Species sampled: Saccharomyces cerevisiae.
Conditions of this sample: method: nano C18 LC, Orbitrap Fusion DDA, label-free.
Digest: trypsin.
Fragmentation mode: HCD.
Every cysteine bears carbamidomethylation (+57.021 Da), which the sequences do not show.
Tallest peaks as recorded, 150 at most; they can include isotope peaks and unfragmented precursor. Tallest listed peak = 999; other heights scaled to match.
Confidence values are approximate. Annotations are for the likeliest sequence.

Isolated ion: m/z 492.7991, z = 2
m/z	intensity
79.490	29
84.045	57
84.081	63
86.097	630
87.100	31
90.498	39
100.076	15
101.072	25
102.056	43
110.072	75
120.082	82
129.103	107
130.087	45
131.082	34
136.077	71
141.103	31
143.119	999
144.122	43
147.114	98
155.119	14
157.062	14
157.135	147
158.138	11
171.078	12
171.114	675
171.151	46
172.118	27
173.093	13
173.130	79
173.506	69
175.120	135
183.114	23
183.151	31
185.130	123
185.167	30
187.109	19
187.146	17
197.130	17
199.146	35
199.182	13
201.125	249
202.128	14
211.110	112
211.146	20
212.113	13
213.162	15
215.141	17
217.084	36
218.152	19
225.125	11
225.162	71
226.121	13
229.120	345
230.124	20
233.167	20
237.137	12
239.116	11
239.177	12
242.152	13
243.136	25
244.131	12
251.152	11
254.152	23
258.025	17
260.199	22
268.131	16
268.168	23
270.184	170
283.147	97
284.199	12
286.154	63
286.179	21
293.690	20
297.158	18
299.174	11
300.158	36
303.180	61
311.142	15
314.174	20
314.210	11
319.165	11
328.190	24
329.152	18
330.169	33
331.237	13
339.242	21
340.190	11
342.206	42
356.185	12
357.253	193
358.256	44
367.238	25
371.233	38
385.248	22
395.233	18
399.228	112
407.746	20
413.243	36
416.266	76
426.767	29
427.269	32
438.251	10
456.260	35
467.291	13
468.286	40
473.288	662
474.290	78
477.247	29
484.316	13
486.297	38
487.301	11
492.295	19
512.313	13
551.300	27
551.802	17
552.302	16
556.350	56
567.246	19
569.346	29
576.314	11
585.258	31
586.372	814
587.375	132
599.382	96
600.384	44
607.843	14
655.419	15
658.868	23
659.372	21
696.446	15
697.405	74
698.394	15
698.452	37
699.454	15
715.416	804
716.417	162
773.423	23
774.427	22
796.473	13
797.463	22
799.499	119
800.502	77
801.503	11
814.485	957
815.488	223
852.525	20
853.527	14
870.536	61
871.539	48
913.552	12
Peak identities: 84.045 is immonium E-H2O | 86.097 is immonium L/I | 87.100 is immonium L/I iso1 | 101.072 is immonium Q | 102.056 is immonium E | 143.119 is a2 | 144.122 is a2 iso1 | 171.114 is b2 | 171.151 is internal VV-CO | 172.118 is b2 iso1 | 175.120 is y1 | 199.146 is internal VV | 201.125 is internal VE-CO | 202.128 is internal VE-CO iso1 | 211.110 is internal VE-H2O | 212.113 is internal VE-H2O iso1 | 215.141 is internal EL-CO | 225.125 is internal EL-H2O | 229.120 is internal VE | 230.124 is internal VE iso1 | 242.152 is internal LQ | 243.136 is internal EL | 270.184 is b3 | 284.199 is internal LGL | 286.154 is y2-NH3 | 293.690 is y5 2+ | 299.174 is internal GLQ | 300.158 is internal ELG | 303.180 is y2 | 328.190 is internal VVE | 342.206 is internal VEL | 371.233 is a4 | 399.228 is b4 | 407.746 is y7 2+ | 413.243 is internal ELGL | 416.266 is y3 | 456.260 is y4-NH3 | 473.288 is y4 | 474.290 is y4 iso1 | 484.316 is a5 | 512.313 is b5 | 569.346 is y5-NH3 | 586.372 is y5 | 587.375 is y5 iso1 | 697.405 is y6-H2O | 698.394 is y6-NH3 | 715.416 is y6 | 716.417 is y6 iso1 | 796.473 is y7-H2O | 797.463 is y7-NH3 | 814.485 is y7 | 815.488 is y7 iso1 | 913.552 is y8
Likeliest peptide: AVVELGLQR
ID confidence: 99%
PTMs: none | Molecular formula: C43H77N13O13 | Precursor error: +7.4 ppm | Matched intensity: 71% | Organism: Saccharomyces cerevisiae | Neutral mass: 983.584 Da | Stretches of unproven order: none